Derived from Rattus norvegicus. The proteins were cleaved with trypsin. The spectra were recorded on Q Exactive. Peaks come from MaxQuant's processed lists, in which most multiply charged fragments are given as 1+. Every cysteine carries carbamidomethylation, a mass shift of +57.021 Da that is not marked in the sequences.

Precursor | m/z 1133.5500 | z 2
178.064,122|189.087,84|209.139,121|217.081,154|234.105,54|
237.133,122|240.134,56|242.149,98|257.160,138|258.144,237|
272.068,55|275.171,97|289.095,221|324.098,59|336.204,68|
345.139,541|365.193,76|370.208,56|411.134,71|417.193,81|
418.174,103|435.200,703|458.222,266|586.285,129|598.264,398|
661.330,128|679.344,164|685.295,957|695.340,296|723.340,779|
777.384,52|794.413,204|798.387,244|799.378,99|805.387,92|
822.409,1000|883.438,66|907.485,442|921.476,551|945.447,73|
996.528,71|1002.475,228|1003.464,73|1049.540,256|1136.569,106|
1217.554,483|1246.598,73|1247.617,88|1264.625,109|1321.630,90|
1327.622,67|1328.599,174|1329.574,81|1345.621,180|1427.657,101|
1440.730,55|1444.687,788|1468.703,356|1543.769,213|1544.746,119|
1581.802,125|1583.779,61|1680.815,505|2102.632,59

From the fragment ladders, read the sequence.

The precursor at m/z 1133.5500 with charge 2+ has a neutral mass of 2265.085 Da.

Reading from the C-terminal end, the y series starts at water plus a proton (19.018):
y2 275.171: +256.153 = perhaps K + Q (order unknown)
y3 435.200: +160.029 = C(+57.02)
y4 598.264: +163.064 = Y
y5 685.295: +87.031 = S
y6 798.387: +113.092 = L/I
y7 945.447: +147.060 = F
y8 1002.475: +57.028 = G
y10 1217.554: +215.079 = perhaps N + T, or Q + S (order unknown)
y11 1345.621: +128.067 = Q
y12 1444.687: +99.066 = V
y13 1543.769: +99.082 = V
y14 1680.815: +137.046 = H
Gap from the last y ion to MH+: 585.28 = an unresolved gap

b ladder from the N-terminus, baseline proton = 1.007:
b2 217.081: +216.074 = perhaps D + T, or E + S (order unknown)
b3 345.139: +128.058 = Q
b4 458.222: +113.083 = L/I
b5 586.285: +128.063 = Q
b6 723.340: +137.055 = H
b7 822.409: +99.069 = V
b8 921.476: +99.067 = V
b9 1049.540: +128.064 = Q
b10 1136.569: +87.029 = S
b11 1264.625: +128.056 = Q
b13 1468.703: +204.078 = perhaps F + G (order unknown)
b14 1581.802: +113.099 = L/I

Together the steps give [gap 216.074]QLQHVVQSQGFLSYC[gap 256.153], with each open stretch written as its mass. L stands for leucine or isoleucine, which have the same mass.

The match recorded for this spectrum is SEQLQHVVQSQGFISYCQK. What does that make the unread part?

SE accounts for the 216.074 gap (calc. 216.075).
QK accounts for the 256.153 gap (calc. 256.154).
Whole peptide: calculated 2265.085 Da, measured 2265.085.

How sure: confident, 99%
Assignments:
275.171	y2 +QK
435.200	y3 +C
598.264	y4 +Y
685.295	y5 +S
798.387	y6 +I
945.447	y7 +F
1002.475	y8 +G
1217.554	y10 +SQ
1345.621	y11 +Q
1444.687	y12 +V
1543.769	y13 +V
1680.815	y14 +H
217.081	b2 +SE
345.139	b3 +Q
458.222	b4 +L
586.285	b5 +Q
723.340	b6 +H
822.409	b7 +V
921.476	b8 +V
1049.540	b9 +Q
1136.569	b10 +S
1264.625	b11 +Q
661.330	b12^2 +G
1468.703	b13 +F
1581.802	b14 +I
257.160	y2-H2O
258.144	y2-NH3
417.193	y3-H2O
418.174	y3-NH3
1327.622	y11-H2O
1328.599	y11-NH3
1427.657	y12-NH3
805.387	b7-NH3
189.087	a2
794.413	a7
209.139	internal HV-CO
237.133	internal HV
242.149	internal QL
289.095	internal CQ
324.098	internal YC
336.204	internal HVV
365.193	internal QHV
370.208	internal QLQ
411.134	internal SYC